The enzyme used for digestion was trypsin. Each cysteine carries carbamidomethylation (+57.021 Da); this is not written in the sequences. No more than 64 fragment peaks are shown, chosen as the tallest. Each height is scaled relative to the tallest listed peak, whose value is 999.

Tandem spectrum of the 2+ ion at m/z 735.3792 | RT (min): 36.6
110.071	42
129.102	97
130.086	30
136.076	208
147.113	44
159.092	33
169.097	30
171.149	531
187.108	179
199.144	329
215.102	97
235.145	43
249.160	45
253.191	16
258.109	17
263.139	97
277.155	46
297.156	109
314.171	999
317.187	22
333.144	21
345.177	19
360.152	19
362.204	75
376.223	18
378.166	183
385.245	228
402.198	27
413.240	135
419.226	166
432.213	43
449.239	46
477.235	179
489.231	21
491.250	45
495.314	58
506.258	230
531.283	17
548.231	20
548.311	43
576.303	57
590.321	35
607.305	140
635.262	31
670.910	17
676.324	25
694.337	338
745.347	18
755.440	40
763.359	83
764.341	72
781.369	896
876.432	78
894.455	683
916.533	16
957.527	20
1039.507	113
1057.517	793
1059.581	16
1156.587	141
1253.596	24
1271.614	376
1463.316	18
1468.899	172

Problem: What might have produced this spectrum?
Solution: VVDVYISSTSGNTK (0.99)

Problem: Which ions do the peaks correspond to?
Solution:
- y1, 147.113
- y3, 362.204
- y4, 419.226
- y5, 506.258
- y6, 607.305
- y7, 694.337
- y8, 781.369
- y9, 894.455
- y10, 1057.517
- y11, 1156.587
- y12, 1271.614
- b2, 199.144
- b3, 314.171
- b4, 413.240
- b5, 576.303
- y1-H2O, 129.102
- y1-NH3, 130.086
- y3-NH3, 345.177
- y4-NH3, 402.198
- y5-NH3, 489.231
- y7-H2O, 676.324
- y8-H2O, 763.359
- y8-NH3, 764.341
- y10-H2O, 1039.507
- y12-H2O, 1253.596
- a2, 171.149
- a4, 385.245
- a5, 548.311
- int(VD-CO), 187.108
- int(VD), 215.102
- int(VY-CO), 235.145
- int(YI-CO), 249.160
- int(VY), 263.139
- int(YI), 277.155
- int(TSGN), 360.152
- int(VYI), 376.223
- int(DVY), 378.166
- int(VDVY), 477.235
- int(DVYI), 491.250
- Imm-Y, 136.076

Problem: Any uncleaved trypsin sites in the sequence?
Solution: Zero.

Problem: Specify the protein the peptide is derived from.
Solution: SH3 domain-binding glutamic acid-rich-like protein (G4M0V9), residues 2 to 15.

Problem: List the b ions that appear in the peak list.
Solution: b2, b3, b4 and b5.